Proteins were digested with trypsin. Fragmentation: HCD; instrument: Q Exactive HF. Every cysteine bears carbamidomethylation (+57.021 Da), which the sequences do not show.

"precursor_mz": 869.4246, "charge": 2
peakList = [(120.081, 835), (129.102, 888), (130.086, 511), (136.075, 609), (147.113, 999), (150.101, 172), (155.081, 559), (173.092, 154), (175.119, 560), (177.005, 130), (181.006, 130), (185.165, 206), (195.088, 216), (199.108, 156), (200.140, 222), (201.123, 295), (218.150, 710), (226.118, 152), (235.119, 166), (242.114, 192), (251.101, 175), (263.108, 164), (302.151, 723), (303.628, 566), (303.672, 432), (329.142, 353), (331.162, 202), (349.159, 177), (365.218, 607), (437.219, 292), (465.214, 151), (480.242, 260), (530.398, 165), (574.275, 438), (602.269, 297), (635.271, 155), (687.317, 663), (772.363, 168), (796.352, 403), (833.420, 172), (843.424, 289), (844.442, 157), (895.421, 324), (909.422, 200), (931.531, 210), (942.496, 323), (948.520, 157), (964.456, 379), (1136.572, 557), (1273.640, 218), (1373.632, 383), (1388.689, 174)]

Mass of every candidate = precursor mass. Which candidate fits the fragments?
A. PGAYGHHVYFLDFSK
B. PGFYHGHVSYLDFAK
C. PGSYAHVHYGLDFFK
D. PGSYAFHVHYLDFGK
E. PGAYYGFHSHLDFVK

Candidate B, PGFYHGHVSYLDFAK. Series b and y, matched ions: 3 for A, 16 for B, 3 for C, 3 for D and 3 for E.

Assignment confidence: confident
Peak annotations: 120.081 (imm. F), 129.102 (y1-H2O), 130.086 (y1-NH3), 136.075 (imm. Y), 147.113 (y1), 155.081 (b2), 195.088 (int(HG)), 200.140 (y2-H2O), 201.123 (y2-NH3), 218.150 (y2), 251.101 (int(SY)), 302.151 (b3), 365.218 (y3), 437.219 (a4), 465.214 (b4), 480.242 (y4), 574.275 (a5), 602.269 (b5), 687.317 (b12^2), 796.352 (b7), 843.424 (y7), 895.421 (b8), 942.496 (y8), 1136.572 (y10), 1273.640 (y11), 1373.632 (b12)